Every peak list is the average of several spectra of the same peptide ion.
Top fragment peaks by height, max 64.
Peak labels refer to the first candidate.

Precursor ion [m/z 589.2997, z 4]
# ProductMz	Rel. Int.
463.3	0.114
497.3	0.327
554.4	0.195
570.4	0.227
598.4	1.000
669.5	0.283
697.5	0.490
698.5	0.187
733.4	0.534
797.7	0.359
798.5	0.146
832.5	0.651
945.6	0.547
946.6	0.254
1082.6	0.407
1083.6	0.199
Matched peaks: y6 (733.4); y7 (832.5); y8 (945.6); y9 (1082.6); b5 (497.3); b7 (697.5); a6 (570.4); a7 (669.5); y10(2+) or b6 (598.4); b7 M+1 (698.5); y8 M+1 (946.6); y9 M+1 (1083.6)
Proposed sequence: RPGGETVM[+15.9949]SDILHLVEEAQTR [strong]
Mods: oxidation on M8; Formula: C98H164N30O35S; Calculated monoisotopic mass: 2353.1696 Da; Matched intensity: 86%

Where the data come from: Sampled organism(s): Zea mays. Fragment ions were generated by HCD. Fragment tolerance: 0.5 m/z.